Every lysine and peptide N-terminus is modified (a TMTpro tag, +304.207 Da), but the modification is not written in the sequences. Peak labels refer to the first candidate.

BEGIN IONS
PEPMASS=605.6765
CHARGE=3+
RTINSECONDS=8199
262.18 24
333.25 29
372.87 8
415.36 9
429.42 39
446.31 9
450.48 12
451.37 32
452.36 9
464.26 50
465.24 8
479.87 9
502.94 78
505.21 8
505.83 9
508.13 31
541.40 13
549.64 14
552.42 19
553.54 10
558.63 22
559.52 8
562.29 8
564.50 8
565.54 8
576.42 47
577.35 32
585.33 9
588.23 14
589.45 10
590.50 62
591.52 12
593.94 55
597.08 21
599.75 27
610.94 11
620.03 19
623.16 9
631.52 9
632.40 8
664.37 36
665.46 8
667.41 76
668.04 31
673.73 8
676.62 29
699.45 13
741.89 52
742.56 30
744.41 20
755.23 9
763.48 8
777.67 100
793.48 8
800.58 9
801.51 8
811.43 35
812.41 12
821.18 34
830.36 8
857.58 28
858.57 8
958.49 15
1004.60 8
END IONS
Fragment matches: y2 at 262.18 | y3 at 333.25 | y4 at 464.26 | y5 at 577.35 | y6 at 664.37 | y7 at 811.43 | y8 at 958.49 | y8++ at 479.87 | b3 at 590.50 | b5 at 744.41 | b5++ at 372.87 | b6 at 857.58 | b7 at 1004.60 | b7++ at 502.94 | b8++ at 576.42 | b9++ at 620.03 | b10++ at 676.62 | b11++ at 741.89 | b12++ at 777.67 | b13++ at 821.18 | y7-H2O at 793.48 | b9-H2O++ at 610.94 | b10-H2O++ at 667.41 | a3 at 562.29 | parent-H2O+++ at 599.75 | y4 iso1 at 465.24 | b3 iso1 at 591.52 | y6 iso1 at 665.46 | y7 iso1 at 812.41 | b6 iso1 at 858.57
Peptide call: TLAPGLFFSLMASR (99%)
Mods: only the fixed ones; Formula: C78[13C]7H136N18[15N]2O21S; Error: -0.5 ppm; Matched intensity: 63%; Bond coverage: 10 of 13; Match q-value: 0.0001; Protein: Dehydrogenase/reductase SDR family member 7B (DHRS7B, Q6IAN0); Organism: Homo sapiens; Measured neutral mass: 1814.008 Da; Stretches of unproven order: T1-A3, P4-G5

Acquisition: This sample is of Homo sapiens origin. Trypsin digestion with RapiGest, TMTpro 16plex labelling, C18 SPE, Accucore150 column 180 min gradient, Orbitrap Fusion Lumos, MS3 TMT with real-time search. Digestion of the proteins employed trypsin. The measurements used Orbitrap Fusion Lumos as the mass spectrometer and CID for fragmentation. MS2 resolution: low (0.5 m/z tolerance).